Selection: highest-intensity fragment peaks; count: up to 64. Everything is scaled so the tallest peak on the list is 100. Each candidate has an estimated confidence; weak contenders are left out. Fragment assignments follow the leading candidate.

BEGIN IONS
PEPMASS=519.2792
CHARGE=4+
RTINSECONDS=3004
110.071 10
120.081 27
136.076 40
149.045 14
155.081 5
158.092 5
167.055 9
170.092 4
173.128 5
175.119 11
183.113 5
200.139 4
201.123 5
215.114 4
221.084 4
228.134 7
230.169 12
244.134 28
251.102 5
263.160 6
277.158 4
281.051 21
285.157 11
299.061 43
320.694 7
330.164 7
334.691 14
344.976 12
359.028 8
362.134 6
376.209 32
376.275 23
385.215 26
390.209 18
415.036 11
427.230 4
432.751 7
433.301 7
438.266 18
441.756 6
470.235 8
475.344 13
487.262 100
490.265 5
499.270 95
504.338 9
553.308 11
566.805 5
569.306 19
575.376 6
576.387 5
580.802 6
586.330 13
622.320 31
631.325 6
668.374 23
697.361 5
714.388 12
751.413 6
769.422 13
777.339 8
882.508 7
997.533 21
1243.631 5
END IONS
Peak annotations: y5 487.262 | b7(2+) 499.270 | Y immonium 136.076 | b5-H2O(2+) 376.209 | b9-H2O(2+) 622.320 | y5(2+) 244.134 | b5(2+) 385.215 | b4 668.374 | b7 997.533 | b3 569.306 | b2 438.266 | y4 390.209 | b4(2+) 334.691 | b5 769.422 | y6 586.330 | intact tag 230.169 | y7 714.388 | b3(2+) 285.157 | y1 175.119 | H immonium 110.071 | y5-NH3 470.235 | b6-H2O(2+) 432.751 | internal VQ 228.134 | internal TLD 330.164 | b6 882.508 | b5-H2O 751.413 | b6(2+) 441.756 | b9(2+) 631.325 | b8(2+) 580.802 | internal PG 155.081 | internal VT-CO 173.128 | internal VT 201.123 | y1-NH3 158.092 | internal VT-H2O 183.113 | y7-NH3 697.361 | b9-H2O 1243.631 | b7-H2O(2+) 490.265 | internal VQ-CO 200.139 | y2-NH3 215.114
Matches:
  [+229.1629]-AHMVTLDYTVQVPGTGR (0.99)
Chemical formula: C88[13C]4H149N24[15N]O27S | Calculated monoisotopic mass: 2073.0880 Da | Share of listed intensity explained: 71% | From protein: Glycine N-methyltransferase (Gnmt, Q9QXF8) | Location: 214-230 | Species: Mus musculus | Measured neutral mass: 2073.088 Da

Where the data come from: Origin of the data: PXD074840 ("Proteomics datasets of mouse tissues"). Derived from Mus musculus. The digesting enzyme was trypsin. Measured on Orbitrap Exploris 240 (HCD).